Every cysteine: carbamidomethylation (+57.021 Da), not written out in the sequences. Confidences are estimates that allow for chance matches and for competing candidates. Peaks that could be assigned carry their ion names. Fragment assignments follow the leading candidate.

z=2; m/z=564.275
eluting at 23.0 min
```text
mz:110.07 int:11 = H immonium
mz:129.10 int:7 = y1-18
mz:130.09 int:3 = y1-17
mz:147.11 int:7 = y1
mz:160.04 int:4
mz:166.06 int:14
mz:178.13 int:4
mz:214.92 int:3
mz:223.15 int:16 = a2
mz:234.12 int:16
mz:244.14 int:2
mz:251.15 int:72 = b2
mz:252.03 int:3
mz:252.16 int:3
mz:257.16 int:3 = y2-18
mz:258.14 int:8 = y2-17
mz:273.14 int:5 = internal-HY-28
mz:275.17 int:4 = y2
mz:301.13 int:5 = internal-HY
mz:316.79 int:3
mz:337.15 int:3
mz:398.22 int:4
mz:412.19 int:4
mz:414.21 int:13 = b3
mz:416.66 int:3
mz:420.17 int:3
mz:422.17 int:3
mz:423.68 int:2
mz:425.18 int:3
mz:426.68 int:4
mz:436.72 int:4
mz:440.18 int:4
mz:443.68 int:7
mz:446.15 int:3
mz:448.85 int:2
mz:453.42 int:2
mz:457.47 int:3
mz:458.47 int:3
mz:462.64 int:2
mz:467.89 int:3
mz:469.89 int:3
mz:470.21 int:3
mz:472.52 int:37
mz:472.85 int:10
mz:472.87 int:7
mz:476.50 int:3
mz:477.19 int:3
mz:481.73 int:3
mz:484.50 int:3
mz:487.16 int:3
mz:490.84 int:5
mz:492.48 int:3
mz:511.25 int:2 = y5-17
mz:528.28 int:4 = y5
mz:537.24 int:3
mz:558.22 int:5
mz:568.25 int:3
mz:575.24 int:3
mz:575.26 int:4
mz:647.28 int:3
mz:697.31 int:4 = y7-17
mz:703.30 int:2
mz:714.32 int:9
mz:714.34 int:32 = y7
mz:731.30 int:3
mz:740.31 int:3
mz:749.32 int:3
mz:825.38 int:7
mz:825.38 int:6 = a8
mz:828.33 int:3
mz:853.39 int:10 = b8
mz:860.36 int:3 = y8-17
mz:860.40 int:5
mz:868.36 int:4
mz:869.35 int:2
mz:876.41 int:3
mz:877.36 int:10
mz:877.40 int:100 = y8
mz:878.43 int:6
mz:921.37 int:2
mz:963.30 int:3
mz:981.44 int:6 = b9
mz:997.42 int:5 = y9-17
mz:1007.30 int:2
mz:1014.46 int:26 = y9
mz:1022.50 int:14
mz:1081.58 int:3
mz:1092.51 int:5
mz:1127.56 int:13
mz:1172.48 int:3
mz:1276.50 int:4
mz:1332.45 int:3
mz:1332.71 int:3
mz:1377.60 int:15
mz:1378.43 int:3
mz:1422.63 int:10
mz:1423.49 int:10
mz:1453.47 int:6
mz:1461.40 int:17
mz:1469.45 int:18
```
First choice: LHYGEN(-nh3)GVQK, probability 60%

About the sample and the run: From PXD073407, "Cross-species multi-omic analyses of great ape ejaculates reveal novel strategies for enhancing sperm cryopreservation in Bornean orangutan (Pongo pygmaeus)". The study covers Pan troglodytes and Pongo pygmaeus. Cleavage enzyme: trypsin. Acquisition was done on Orbitrap Fusion.